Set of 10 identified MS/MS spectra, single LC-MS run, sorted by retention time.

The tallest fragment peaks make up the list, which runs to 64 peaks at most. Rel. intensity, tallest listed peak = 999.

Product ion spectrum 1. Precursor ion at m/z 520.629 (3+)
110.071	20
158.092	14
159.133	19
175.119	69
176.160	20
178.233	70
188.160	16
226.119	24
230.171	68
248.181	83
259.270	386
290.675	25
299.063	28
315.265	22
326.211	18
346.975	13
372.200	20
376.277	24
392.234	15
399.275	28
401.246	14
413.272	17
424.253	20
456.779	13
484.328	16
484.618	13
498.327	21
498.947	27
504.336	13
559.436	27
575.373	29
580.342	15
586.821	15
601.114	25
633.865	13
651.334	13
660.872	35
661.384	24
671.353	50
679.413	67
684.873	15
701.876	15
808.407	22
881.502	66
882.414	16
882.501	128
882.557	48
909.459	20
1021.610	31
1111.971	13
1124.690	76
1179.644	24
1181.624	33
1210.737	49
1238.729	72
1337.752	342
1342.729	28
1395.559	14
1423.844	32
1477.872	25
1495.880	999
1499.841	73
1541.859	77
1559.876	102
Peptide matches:
  [TMT6plex]-K[TMT6plex]THGLENM[Oxidation]R	probable
Molecular formula: C60[13C]8H116N18[15N]2O19S | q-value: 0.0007
Explained peaks:
imm(H) 110.071
y1-NH3 158.092
y1 175.119
whole tag 230.171
y3-CH4SO 372.200
b3²⁺ 413.272
b5²⁺ 498.327
a1 559.436
y6-CH4SO 671.353
b8-NH3²⁺ 684.873
y7-CH4SO 808.407
b4 882.557
y8-CH4SO 909.459
b6 1124.690
a7 1210.737
b7 1238.729
prec 1559.876

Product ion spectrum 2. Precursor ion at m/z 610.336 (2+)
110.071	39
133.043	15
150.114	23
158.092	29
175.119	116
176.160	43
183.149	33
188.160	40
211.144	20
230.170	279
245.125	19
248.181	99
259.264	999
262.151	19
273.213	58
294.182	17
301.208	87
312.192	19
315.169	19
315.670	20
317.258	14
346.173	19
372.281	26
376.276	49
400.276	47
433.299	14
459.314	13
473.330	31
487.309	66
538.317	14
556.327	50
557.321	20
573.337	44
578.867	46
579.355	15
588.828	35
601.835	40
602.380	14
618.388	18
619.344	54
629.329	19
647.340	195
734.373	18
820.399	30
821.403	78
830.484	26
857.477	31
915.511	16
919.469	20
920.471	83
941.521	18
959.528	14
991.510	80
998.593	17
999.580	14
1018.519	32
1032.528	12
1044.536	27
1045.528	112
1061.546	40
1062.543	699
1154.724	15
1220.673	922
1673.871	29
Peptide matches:
  [TMT6plex]-AVSC[Carbamidomethyl]PLTSR	confident
Molecular formula: C48[13C]4H91N14[15N]O16S | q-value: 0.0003
Explained peaks:
imm(C(cam)) 133.043
y1-NH3 158.092
y1 175.119
whole tag 230.170
y2-NH3 245.125
y2 262.151
a1 273.213
b1 301.208
y3-NH3 346.173
a2 372.281
b2 400.276
a3 459.314
b3 487.309
y5 573.337
a4 619.344
b4-H2O 629.329
b4 647.340
y7 820.399
b6 857.477
y8 919.469

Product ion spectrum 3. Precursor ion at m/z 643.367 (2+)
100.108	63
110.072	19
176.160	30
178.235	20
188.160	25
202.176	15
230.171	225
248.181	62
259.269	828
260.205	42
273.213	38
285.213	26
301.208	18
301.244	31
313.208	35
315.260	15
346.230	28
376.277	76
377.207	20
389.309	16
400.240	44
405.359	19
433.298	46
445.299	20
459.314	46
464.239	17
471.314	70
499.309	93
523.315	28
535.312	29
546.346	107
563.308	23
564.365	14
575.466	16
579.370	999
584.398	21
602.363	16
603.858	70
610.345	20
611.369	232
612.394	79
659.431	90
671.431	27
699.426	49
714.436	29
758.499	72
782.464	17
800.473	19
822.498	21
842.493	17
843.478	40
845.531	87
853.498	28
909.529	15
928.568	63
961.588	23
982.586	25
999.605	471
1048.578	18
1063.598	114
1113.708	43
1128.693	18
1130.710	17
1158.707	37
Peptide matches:
  [TMT6plex]-M[Oxidation]SVISM[Oxidation]K[TMT6plex]	probable
Molecular formula: C49[13C]8H102N10[15N]2O16S2 | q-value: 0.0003
Explained peaks:
whole tag 230.171
y1 376.277
b1 377.207
b2-CH4SO 400.240
y2-CH4SO 459.314
b2 464.239
b3-CH4SO 499.309
y2 523.315
a3 535.312
y3-CH4SO 546.346
b3 563.308
y3 610.345
prec-CH4SO²⁺ 611.369
b4-CH4SO 612.394
y4-CH4SO 659.431
b5-CH4SO 699.426
y5-CH4SO 758.499
y5 822.498
y6-CH4SO 845.531
y6 909.529

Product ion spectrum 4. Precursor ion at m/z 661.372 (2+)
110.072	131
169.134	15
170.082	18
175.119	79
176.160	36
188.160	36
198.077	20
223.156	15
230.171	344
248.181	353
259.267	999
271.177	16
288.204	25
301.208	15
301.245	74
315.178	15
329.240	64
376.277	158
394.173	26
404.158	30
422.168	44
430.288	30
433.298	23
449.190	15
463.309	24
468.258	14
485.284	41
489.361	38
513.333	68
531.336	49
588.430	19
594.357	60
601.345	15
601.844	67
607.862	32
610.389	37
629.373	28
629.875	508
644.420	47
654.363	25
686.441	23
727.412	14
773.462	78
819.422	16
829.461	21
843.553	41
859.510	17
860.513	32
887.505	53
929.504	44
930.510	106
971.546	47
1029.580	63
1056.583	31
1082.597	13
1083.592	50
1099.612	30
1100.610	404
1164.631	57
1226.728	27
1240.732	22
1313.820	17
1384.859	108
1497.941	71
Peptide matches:
  [TMT6plex]-VTTLENM[Oxidation]IR	probable
Molecular formula: C53[13C]4H101N14[15N]O18S | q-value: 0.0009
Explained peaks:
y1 175.119
whole tag 230.171
y2-NH3 271.177
y2 288.204
a1 301.245
b1 329.240
b2 430.288
y4-CH4SO 485.284
b3 531.336
prec-CH4SO²⁺ 629.373
b4 644.420
y6-CH4SO 727.412
b5 773.462
a6 859.510
b6 887.505
y8-CH4SO 929.504

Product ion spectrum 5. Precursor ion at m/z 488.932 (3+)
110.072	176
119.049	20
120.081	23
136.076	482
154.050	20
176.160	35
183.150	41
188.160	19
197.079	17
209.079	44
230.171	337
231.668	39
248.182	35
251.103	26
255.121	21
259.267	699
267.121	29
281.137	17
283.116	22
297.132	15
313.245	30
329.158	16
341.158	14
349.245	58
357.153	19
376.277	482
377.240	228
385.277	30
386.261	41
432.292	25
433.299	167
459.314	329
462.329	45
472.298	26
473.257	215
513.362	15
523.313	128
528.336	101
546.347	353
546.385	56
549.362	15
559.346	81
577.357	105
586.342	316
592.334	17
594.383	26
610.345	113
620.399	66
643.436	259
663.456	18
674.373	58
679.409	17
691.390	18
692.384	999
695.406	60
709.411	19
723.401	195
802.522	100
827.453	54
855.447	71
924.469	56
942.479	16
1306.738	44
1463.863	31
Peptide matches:
  [TMT6plex]-FISDYSM[Oxidation]K[TMT6plex]	confident
Molecular formula: C61[13C]8H107N11[15N]2O19S | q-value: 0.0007
Explained peaks:
imm(F) 120.081
imm(Y) 136.076
whole tag 230.171
int YS 251.103
a1 349.245
y1 376.277
b1 377.240
y2-CH4SO 459.314
a2 462.329
y2 523.313
y3-CH4SO 546.347
a3 549.362
b3-H2O 559.346
b3 577.357
y3-H2O 592.334
y3 610.345
b4-H2O 674.373
b4 692.384
y4-CH4SO 709.411
a5 827.453
b5 855.447
b6-H2O 924.469
b6 942.479

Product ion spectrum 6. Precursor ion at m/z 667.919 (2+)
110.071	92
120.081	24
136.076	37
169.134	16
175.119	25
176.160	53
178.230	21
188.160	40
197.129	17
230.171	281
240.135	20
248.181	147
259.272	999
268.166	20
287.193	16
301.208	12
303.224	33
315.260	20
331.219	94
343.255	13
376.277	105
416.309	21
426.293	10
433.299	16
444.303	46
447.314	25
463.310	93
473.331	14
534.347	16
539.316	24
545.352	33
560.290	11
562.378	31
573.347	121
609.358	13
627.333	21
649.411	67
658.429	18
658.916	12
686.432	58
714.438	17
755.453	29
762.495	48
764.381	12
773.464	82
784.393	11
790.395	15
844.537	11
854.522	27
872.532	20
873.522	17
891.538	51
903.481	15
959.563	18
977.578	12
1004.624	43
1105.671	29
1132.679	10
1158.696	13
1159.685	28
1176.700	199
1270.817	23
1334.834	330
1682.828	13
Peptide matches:
  [TMT6plex]-TIELSVSK[TMT6plex]	confident
Molecular formula: C54[13C]8H109N11[15N]2O18 | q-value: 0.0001
Explained peaks:
whole tag 230.171
a1 303.224
b1 331.219
y1 376.277
a2 416.309
b2-H2O 426.293
b2 444.303
y2 463.310
a3 545.352
y3 562.378
b3 573.347
y4 649.411
prec-H2O²⁺ 658.916
b4 686.432
b5-H2O 755.453
y5 762.495
b5 773.464
a6 844.537
b6-H2O 854.522
b6 872.532
y6-H2O 873.522
y6 891.538
b7 959.563
y7 1004.624
prec 1334.834

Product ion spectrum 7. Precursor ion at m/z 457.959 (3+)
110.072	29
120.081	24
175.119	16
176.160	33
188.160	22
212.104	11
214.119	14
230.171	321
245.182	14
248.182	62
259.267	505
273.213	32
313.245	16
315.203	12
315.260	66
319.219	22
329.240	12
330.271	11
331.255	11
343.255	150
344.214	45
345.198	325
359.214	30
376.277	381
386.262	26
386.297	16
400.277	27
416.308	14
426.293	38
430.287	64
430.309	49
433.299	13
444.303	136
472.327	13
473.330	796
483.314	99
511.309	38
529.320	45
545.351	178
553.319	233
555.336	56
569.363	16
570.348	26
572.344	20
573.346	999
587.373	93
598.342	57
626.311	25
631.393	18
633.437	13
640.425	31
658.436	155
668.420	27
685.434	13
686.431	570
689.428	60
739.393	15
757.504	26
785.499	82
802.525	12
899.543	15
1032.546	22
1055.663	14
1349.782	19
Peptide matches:
  [TMT6plex]-LTELVNPK[TMT6plex]	confident
Molecular formula: C57[13C]8H112N12[15N]2O17 | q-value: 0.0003
Explained peaks:
int NP 212.104
int VN 214.119
whole tag 230.171
a1 315.260
b1 343.255
y1 376.277
a2 416.308
b2-H2O 426.293
b2 444.303
y2 473.330
a3 545.351
b3-H2O 555.336
y3-H2O 569.363
y3-NH3 570.348
b3 573.346
y3 587.373
a4 658.436
b4-H2O 668.420
b4 686.431
a5 757.504
b5 785.499
b6 899.543

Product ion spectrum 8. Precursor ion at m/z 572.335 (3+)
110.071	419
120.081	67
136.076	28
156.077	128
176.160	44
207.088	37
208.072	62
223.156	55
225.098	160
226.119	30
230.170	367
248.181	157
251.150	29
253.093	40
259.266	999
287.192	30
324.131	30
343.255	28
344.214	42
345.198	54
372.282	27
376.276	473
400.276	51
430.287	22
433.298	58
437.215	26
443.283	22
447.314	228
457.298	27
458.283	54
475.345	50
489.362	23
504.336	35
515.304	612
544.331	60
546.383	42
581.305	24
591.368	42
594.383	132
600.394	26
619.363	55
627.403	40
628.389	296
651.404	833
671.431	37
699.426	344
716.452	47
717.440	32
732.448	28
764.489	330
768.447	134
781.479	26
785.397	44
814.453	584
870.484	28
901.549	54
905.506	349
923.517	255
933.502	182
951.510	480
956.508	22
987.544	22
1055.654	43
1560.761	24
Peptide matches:
  [TMT6plex]-GLDIADHIGFAK[TMT6plex]	confident
Molecular formula: C73[13C]8H129N17[15N]2O21 | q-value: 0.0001
Explained peaks:
imm(H) 110.071
imm(F) 120.081
int HI-CO 223.156
int DH-CO 225.098
whole tag 230.170
int HI 251.150
int DH 253.093
b1 287.192
int ADH 324.131
a2 372.282
y1 376.276
b2 400.276
y2-NH3 430.287
int IADH 437.215
y2 447.314
b3 515.304
y3 594.383
a4 600.394
b4 628.389
y4 651.404
a5 671.431
b5 699.426
y5 764.489
b6 814.453
y6 901.549
a7 923.517
b7-H2O 933.502
b7 951.510

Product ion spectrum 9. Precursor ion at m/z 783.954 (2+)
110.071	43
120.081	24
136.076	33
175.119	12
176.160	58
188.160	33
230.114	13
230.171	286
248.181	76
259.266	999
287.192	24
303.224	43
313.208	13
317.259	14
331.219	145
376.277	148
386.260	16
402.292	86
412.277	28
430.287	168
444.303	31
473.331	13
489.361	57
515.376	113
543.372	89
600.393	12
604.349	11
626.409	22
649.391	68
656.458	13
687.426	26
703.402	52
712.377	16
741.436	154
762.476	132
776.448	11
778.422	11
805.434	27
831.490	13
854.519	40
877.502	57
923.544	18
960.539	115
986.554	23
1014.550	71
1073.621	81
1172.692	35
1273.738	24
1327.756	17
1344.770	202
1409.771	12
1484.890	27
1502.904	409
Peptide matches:
  [TMT6plex]-TVIM[Oxidation]DLC[Carbamidomethyl]IK[TMT6plex]	confident
Molecular formula: C63[13C]8H125N13[15N]2O19S2 | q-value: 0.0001
Explained peaks:
whole tag 230.171
a1 303.224
b1 331.219
y1 376.277
a2 402.292
b2-H2O 412.277
b2 430.287
y2 489.361
a3 515.376
b3 543.372
b4-CH4SO 626.409
y3 649.391
b5-CH4SO 741.436
y4 762.476
b5 805.434
b6-CH4SO 854.519
y5 877.502
y6-CH4SO 960.539
b7-CH4SO 1014.550
y7-CH4SO 1073.621
y8-CH4SO 1172.692

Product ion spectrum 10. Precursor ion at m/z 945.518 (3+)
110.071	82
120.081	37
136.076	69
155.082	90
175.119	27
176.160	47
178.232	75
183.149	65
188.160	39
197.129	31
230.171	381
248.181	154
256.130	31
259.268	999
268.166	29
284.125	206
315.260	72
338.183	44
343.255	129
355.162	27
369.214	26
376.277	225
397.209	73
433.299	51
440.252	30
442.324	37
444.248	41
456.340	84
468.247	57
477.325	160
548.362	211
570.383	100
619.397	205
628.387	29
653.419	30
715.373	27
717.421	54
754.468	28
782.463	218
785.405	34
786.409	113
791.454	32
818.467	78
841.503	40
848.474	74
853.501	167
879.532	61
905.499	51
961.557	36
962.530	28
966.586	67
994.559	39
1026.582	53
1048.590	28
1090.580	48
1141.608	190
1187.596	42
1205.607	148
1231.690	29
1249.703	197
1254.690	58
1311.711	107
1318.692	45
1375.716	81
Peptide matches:
  [TMT6plex]-IINM[Oxidation]TSGQDLGPLPGELAYAATK[TMT6plex]	confident
Molecular formula: C120[13C]8H210N28[15N]2O39S | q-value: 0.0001
Explained peaks:
imm(Y) 136.076
int GP 155.082
whole tag 230.171
int LGP 268.166
int PGE 284.125
a1 315.260
b1 343.255
y1 376.277
int LPGE 397.209
b2 456.340
int PGELA 468.247
y2 477.325
y3 548.362
b3 570.383
y4 619.397
b4-CH4SO 653.419
b4 717.421
b5-CH4SO 754.468
y5 782.463
b5 818.467
b6-CH4SO 841.503
y6 853.501
b6 905.499
y7 966.586
b8-CH4SO 1026.582
b8 1090.580
b9-CH4SO 1141.608
b9-H2O 1187.596
b9 1205.607
y10-H2O 1231.690
y10 1249.703
b10-CH4SO 1254.690
b11-CH4SO 1311.711
b10 1318.692
b11 1375.716

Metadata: Sample source (organism): Bacillus subtilis PY79. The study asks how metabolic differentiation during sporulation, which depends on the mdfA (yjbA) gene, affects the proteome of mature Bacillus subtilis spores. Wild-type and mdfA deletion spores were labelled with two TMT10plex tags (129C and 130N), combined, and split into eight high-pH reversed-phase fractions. Conditions of this sample: strain: PY79; material: mature spores; extract: high pH reversed-phase peptide fraction; fraction: 5. Peptides were generated by digestion with trypsin. The mass spectrometer was Orbitrap Fusion.